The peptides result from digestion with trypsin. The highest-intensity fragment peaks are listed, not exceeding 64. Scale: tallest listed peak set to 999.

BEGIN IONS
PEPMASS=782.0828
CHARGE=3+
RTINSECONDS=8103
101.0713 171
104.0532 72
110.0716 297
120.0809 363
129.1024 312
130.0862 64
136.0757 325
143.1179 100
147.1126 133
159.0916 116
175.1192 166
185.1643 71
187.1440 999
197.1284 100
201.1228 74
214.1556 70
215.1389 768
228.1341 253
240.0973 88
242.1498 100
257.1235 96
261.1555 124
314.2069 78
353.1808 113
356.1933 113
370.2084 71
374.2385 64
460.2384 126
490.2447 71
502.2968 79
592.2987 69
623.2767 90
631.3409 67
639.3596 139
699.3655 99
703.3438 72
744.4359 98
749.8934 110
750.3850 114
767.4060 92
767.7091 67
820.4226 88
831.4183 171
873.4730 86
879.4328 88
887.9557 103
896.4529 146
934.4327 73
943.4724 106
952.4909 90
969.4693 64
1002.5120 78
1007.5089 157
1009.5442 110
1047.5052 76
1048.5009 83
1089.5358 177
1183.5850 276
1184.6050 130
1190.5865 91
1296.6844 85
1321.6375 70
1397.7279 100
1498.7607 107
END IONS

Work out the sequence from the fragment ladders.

The neutral mass is 2343.227 Da for the 3+ precursor at m/z 782.0828.

y ladder (C-terminus first), start = water + proton (19.018):
y1 147.1126: +128.0948 = K
y2 261.1555: +114.0429 = N
y3 374.2385: +113.0830 = L/I
y4 502.2968: +128.0583 = Q
y5 639.3596: +137.0628 = H
y6 767.4060: +128.0464 = Q
y7 896.4529: +129.0469 = E
y8 1009.5442: +113.0913 = L/I
y 1183.5850: +174.0408 = a gap, not read here
y 1296.6844: +113.0994 = L/I
y 1397.7279: +101.0435 = T
y 1498.7607: +101.0328 = T
From the end of the y ladder to the whole peptide (MH+): 845.47 = a gap, not read here

The b ladder begins at 1.007 (a proton) and is read from the N-terminus:
b2 215.1389: +214.1316 = a mass that would fit L/I + T
b3 314.2069: +99.0680 = V

From b 314.2069, y 1498.7607 and the neutral mass: 532.27 = a gap, not read here

That gives [gap 214.1316]V[gap 532.27]TTL[gap 174.0408]LEQHQLNK; these steps do not settle the rest. L is written for L/I.

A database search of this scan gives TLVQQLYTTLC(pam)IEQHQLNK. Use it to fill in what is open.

TL accounts for the 214.1316 gap (calc. 214.132).
QQLY accounts for the 532.27 gap (calc. 532.265).
C(pam) accounts for the 174.0408 gap (calc. 174.046).
Whole peptide: calculated 2343.226 Da, measured 2343.227.

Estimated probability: 0.90
Marked peaks: 101.0713: Imm-Q, 110.0716: Imm-H, 129.1024: y1-H2O+, 130.0862: y1-NH3+, 136.0757: Imm-Y, 147.1126: y1+, 187.1440: a2+, 197.1284: b2-H2O+, 214.1556: int. QL-CO, 215.1389: b2+, 228.1341: int. VQ, 242.1498: int. QL, 257.1235: int. QQ, 261.1555: y2+, 314.2069: b3+, 356.1933: int. VQQ, 370.2084: int. QQL, 374.2385: y3+, 502.2968: y4+, 592.2987: y9++, 639.3596: y5+, 699.3655: y11++, 749.8934: y12++, 750.3850: y6-NH3+, 767.4060: y6+, 831.4183: y13++, 879.4328: y7-NH3+, 887.9557: y14++, 896.4529: y7+, 943.4724: y15-NH3++, 1007.5089: y16-NH3++, 1009.5442: y8+, 1183.5850: y9+, 1296.6844: y10+, 1397.7279: y11+, 1498.7607: y12+